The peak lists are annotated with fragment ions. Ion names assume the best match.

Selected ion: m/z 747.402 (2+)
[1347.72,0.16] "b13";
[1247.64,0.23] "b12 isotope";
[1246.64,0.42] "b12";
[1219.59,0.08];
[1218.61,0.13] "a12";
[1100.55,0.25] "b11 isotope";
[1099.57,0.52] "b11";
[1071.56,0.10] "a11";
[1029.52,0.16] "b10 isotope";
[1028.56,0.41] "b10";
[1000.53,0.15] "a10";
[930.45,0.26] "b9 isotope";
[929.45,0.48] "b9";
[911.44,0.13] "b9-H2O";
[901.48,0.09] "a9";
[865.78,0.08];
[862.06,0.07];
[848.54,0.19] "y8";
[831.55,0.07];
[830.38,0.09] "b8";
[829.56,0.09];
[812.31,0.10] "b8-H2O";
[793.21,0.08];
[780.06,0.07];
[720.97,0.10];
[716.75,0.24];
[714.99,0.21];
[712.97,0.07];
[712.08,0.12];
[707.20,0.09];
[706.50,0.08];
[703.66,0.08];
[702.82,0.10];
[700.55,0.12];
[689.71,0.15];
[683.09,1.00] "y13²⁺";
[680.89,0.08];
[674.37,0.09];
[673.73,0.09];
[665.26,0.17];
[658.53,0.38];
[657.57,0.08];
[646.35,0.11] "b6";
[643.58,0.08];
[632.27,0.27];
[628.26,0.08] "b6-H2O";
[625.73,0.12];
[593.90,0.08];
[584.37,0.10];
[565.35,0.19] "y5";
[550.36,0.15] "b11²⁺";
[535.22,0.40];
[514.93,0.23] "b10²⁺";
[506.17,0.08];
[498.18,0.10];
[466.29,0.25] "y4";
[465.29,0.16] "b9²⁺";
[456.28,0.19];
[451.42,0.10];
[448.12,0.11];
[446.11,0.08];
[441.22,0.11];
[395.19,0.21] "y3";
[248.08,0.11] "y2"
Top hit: EGTRTTPSVVAFTK
Confidence in the match: 0.99
Modified residues: none | Backbone bonds with an ion: 8 of 13 | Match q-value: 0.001 | Precursor neutral mass: 1492.789 Da | Order not fixed by the main ion series: G2-T6, P7-S8

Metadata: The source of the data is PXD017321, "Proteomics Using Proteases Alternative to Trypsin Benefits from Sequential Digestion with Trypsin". Species sampled: Schizosaccharomyces pombe OY26. The study compares proteases alternative to trypsin (elastase, AspN, GluC, chymotrypsin, proteinase K), alone or in sequential digestion with trypsin, for protein identification and sequence coverage in fission yeast whole cell lysates. The runs deposited here are replicate digests of one lysate with AspN or GluC. Protease used: Asp-N. Precursors were fragmented using CID; instrument: LTQ Orbitrap Elite. Fragments were measured at unit resolution, so match them within 0.5 m/z.